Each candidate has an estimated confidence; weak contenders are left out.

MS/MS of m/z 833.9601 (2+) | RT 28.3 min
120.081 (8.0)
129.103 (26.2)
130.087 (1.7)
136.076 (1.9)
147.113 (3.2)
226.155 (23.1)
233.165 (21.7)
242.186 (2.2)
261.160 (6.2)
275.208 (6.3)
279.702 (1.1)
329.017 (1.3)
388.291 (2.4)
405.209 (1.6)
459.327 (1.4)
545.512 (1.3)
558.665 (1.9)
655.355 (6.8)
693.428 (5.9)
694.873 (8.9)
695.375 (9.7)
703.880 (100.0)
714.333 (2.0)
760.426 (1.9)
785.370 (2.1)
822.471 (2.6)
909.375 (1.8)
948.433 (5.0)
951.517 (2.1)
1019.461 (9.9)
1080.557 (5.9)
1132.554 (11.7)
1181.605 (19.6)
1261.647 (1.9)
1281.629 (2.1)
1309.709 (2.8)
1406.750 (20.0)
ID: FIPKTEEEAYALKK (0.99)
PTMs: none | Molecular formula: C78H123N17O23 | Calculated mass: 1665.8978 Da | Mass error: +4.7 ppm | From protein: Carboxypeptidase A6 (CPA6, Q8N4T0) | Protein positions: 45-58 | Precursor neutral mass: 1665.906 Da | Order not fixed by the main ion series: A9-Y10
Assigned peaks:
120.081 (8.0) = F immonium
129.103 (26.2) = y1-H2O
130.087 (1.7) = y1-NH3
136.076 (1.9) = Y immonium
147.113 (3.2) = y1
226.155 (23.1) = int PK
233.165 (21.7) = a2
242.186 (2.2) = int LK
261.160 (6.2) = b2
275.208 (6.3) = y2
279.702 (1.1) = ?
329.017 (1.3) = ?
388.291 (2.4) = y3
405.209 (1.6) = ?
459.327 (1.4) = y4
545.512 (1.3) = ?
558.665 (1.9) = ?
655.355 (6.8) = y11++
693.428 (5.9) = y6
694.873 (8.9) = y12-H2O++
695.375 (9.7) = y12-H2O++ M+1
703.880 (100.0) = y12++
714.333 (2.0) = int PKTEEE
760.426 (1.9) = y13++
785.370 (2.1) = ?
822.471 (2.6) = y7
909.375 (1.8) = ?
948.433 (5.0) = ?
951.517 (2.1) = y8
1019.461 (9.9) = ?
1080.557 (5.9) = y9
1132.554 (11.7) = ?
1181.605 (19.6) = y10
1261.647 (1.9) = ?
1281.629 (2.1) = ?
1309.709 (2.8) = y11
1406.750 (20.0) = y12

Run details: The sample material stems from Homo sapiens. The peptides result from digestion with trypsin. How were the ions fragmented? By HCD.